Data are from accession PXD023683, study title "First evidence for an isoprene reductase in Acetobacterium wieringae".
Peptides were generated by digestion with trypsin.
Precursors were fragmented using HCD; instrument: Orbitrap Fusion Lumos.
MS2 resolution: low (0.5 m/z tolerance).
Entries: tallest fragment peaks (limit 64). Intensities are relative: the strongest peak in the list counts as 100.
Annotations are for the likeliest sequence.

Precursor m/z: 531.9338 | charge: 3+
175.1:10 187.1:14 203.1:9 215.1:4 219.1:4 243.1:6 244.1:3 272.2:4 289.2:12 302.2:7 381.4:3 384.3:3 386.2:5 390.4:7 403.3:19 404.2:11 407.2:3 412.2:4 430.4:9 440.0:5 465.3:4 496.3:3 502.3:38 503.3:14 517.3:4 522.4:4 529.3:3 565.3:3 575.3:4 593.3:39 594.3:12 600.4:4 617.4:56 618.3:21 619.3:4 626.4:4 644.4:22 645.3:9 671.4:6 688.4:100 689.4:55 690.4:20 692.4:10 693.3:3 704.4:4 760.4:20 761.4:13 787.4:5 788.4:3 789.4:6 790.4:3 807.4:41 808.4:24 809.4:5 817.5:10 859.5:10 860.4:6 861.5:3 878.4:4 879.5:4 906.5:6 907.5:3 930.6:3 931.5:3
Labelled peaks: {"175.1": "y1", "289.2": "y2", "403.3": "y3", "502.3": "y4", "617.4": "y5", "688.4": "y6", "787.4": "y7", "215.1": "b2", "529.3": "b5", "644.4": "b6", "807.4": "b7", "906.5": "b8", "272.2": "y2-NH3", "789.4": "b7-H2O", "430.4": "a4", "503.3": "y4 isotope", "618.3": "y5 isotope", "645.3": "b6 isotope", "689.4": "y6 isotope", "808.4": "b7 isotope", "907.5": "b8 isotope"}
Top candidate: TIKDADYVADVNNR 0.99
Modified residues: none; Precursor error: +0.1 ppm; Cleavages seen: 10 of 13; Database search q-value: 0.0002